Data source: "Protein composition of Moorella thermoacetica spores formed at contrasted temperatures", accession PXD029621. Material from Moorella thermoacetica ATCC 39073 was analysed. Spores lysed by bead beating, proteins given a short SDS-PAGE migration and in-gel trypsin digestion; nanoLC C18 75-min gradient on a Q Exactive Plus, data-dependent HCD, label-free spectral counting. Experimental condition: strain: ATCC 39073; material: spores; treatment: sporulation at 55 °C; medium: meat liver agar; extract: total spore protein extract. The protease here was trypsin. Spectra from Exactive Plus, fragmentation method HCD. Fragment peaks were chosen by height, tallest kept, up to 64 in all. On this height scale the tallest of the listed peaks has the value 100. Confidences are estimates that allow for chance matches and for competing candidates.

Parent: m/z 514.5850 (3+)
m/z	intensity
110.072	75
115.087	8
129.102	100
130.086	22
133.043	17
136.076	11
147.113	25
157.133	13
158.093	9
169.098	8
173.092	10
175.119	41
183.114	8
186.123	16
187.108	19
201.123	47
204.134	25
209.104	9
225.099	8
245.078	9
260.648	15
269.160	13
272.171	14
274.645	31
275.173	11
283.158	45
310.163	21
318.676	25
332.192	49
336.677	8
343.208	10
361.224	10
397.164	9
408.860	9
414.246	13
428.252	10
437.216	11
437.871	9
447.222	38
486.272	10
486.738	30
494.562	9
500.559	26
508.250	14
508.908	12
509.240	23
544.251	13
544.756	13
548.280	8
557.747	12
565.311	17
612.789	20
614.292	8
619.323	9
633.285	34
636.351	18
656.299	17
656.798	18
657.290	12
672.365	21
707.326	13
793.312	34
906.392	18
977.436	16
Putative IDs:
#1 KGEIHALC[Carbamidomethyl]GEN[Deamidated]GAGK (prob. 99%)
Chemical formula: C63H104N20O23S; Calculated mass: 1540.7304 Da; Precursor error: +1.8 ppm; Intensity explained: 62%; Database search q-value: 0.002; Neutral mass: 1540.733 Da; Residues whose order the peaks leave open: G9-E10
Identified fragments: 110.072 imm H; 129.102 y1-H2O; 130.086 y1-NH3; 133.043 imm C(cam); 147.113 y1; 169.098 b2-NH3; 186.123 b2; 187.108 y2-NH3; 204.134 y2; 209.104 int(HA); 245.078 int(EN[Deamidated]); 274.645 b5-NH3 2+; 275.173 y3; 283.158 b5 2+; 310.163 b6-NH3 2+; 318.676 b6 2+; 332.192 y4; 397.164 y8 2+; 428.252 b4; 437.216 int(GEIH); 447.222 y5; 508.908 precursor-NH3 3+; 548.280 b5-NH3; 557.747 y11 2+; 565.311 b5; 614.292 y12 2+; 619.323 b6-NH3; 633.285 y7; 636.351 b6; 707.326 y14 2+; 793.312 y8; 906.392 y9; 977.436 y10